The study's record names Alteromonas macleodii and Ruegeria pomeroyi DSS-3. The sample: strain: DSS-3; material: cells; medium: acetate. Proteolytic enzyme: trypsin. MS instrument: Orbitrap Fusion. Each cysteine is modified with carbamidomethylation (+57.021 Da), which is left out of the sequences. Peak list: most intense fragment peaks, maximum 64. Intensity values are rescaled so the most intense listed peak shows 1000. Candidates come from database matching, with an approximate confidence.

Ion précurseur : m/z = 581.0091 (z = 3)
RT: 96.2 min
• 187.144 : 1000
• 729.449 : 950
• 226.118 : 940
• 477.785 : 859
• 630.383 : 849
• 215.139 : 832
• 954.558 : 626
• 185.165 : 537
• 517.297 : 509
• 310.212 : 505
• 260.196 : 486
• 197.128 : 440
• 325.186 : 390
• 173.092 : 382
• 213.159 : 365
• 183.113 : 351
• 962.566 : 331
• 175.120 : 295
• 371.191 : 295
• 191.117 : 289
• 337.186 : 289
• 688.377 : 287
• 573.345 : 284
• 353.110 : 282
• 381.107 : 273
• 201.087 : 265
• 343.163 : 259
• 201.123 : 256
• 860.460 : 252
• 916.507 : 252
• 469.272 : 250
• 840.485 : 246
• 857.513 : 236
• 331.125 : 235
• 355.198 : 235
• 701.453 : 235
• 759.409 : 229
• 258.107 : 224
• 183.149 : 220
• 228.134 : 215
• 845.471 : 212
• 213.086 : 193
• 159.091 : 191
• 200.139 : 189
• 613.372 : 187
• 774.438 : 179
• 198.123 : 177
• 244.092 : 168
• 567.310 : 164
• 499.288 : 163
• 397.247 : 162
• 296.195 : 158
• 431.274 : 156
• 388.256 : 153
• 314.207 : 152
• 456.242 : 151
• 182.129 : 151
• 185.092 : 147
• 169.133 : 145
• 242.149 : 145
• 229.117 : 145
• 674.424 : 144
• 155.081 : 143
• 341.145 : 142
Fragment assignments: y2 260.20, y3 388.26, y4 517.30, y5 630.38, y6 729.45, y7 857.51, y8 954.56, y8++ 477.79, b2 215.14, y4-H2O 499.29, y7-NH3 840.49, y8-NH3++ 469.27, b2-H2O 197.13, b3-H2O 310.21, a2 187.14, internal VT-H2O 183.11, internal IV-CO 185.17, internal PQ-CO 198.12, internal QV-CO 200.14, internal VT 201.12, internal IV 213.16, internal PQ 226.12, internal QV 228.13, internal QI 242.15, internal EQ 258.11, internal TIV-H2O 296.20, internal TIV 314.21, internal PQV 325.19, internal IEQ 371.19, internal PQVIE 567.31
Interpretation: ITIVTTGTPQVIEQIK
Confidence in the match: 99%
Formula: C78H137N19O25 | Calculated mass: 1740.0033 Da | Error: +1.2 ppm | Species: Ruegeria pomeroyi | Precursor neutral mass: 1740.005 Da